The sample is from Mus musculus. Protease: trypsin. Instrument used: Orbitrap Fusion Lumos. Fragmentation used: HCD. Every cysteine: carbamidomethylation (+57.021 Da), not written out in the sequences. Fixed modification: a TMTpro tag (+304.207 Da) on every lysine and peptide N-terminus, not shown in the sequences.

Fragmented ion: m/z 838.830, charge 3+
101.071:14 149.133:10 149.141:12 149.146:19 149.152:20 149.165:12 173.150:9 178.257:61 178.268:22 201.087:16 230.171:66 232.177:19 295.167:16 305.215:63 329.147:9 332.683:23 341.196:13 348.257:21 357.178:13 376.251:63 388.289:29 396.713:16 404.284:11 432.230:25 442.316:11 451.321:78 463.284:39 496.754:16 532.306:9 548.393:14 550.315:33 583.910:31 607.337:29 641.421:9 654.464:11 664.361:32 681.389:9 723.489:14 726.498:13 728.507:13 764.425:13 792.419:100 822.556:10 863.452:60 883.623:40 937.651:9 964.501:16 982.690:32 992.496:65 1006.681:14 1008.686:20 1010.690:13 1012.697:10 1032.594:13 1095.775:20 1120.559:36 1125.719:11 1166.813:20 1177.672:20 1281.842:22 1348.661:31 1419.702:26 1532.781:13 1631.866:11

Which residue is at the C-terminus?
K = lysine.

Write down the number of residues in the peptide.
It contains 16 residues.

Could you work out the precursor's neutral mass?
The value is 2513.468 Da, the product of (m/z − 1.00728) and 3.

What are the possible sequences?
ASSGGQAEQLDALVKK, 99%

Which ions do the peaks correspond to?
| m/z | ion |
|---|---|
| 451.321 | y1 |
| 883.623 | y2 |
| 442.316 | y2^2+ |
| 982.690 | y3 |
| 1095.775 | y4 |
| 548.393 | y4^2+ |
| 1166.813 | y5 |
| 583.910 | y5^2+ |
| 1281.842 | y6 |
| 641.421 | y6^2+ |
| 376.251 | b1 |
| 463.284 | b2 |
| 550.315 | b3 |
| 607.337 | b4 |
| 664.361 | b5 |
| 792.419 | b6 |
| 863.452 | b7 |
| 992.496 | b8 |
| 1120.559 | b9 |
| 1348.661 | b11 |
| 1419.702 | b12 |
| 1532.781 | b13 |
| 1631.866 | b14 |
| 1032.594 | b15^2+ |
| 532.306 | b3-H2O |
| 348.257 | a1 |
| 764.425 | a6 |
| 964.501 | a8 |
| 201.087 | int(AE) |
| 329.147 | int(QAE) |
| 357.178 | int(QLD) |
| 101.071 | immonium Q |
| 305.215 | cleaved tag |

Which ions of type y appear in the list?
y1, y2, y3, y4, y5 and y6.

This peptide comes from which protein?
Glutaredoxin-related protein 5, mitochondrial (Glrx5, Q80Y14), residues 32 to 47.

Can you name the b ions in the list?
b1, b2, b3, b4, b5, b6, b7, b8, b9, b11, b12, b13, b14 and b15.